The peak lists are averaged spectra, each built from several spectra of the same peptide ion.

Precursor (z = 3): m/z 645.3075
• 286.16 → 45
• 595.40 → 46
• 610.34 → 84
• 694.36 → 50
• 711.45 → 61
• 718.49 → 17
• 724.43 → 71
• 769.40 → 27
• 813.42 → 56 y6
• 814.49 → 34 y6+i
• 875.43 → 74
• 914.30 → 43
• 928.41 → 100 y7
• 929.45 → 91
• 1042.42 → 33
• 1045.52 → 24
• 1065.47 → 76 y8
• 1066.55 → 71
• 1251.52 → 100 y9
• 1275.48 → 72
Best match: GQLIDGVWHDTWYDTK - 90%
Modified residues: none
Chemical formula: C89H124N22O27
Monoisotopic mass: 1932.9006 Da
Cleavages seen: 4 of 15

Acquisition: Sample source (organism): Escherichia coli. Spectra were acquired by HCD fragmentation. Fragment tolerance: 0.5 m/z.